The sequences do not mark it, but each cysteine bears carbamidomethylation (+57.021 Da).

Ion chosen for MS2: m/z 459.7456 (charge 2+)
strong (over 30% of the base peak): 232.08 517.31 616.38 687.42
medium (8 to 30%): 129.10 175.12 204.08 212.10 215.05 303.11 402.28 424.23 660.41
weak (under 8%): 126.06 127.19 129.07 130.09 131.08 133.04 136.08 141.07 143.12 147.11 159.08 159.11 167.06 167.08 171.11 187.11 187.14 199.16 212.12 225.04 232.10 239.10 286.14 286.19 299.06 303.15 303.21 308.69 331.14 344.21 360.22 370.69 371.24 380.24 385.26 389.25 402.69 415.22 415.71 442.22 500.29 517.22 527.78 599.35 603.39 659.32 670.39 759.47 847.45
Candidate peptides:
- ACAVDVKR (0.99)
Mods: only the fixed ones
Formula: C37H67N13O12S
Monoisotopic mass: 917.4753 Da
Share of listed intensity explained: 71%
Cleavages seen: 7 of 7
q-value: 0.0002
Peak assignments: 133.04: Imm-C(cam); 143.12: internal AV-CO; 171.11: internal AV; 175.12: y1; 204.08: a2; 232.08: b2; 286.14: internal AVD; 286.19: y2-NH3; 303.11: b3; 303.21: y2; 308.69: y5++; 331.14: internal CAV; 344.21: y6++; 385.26: y3-NH3; 402.28: y3; 415.22: y7-H2O++; 415.71: y7-NH3++; 424.23: y7++; 500.29: y4-NH3; 517.31: y4; 599.35: y5-NH3; 616.38: y5; 670.39: y6-NH3; 687.42: y6; 847.45: y7

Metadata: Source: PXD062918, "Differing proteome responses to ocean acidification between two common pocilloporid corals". Sample organism: Stylophora pistillata. Cleavage enzyme: trypsin. Spectra were acquired by HCD fragmentation.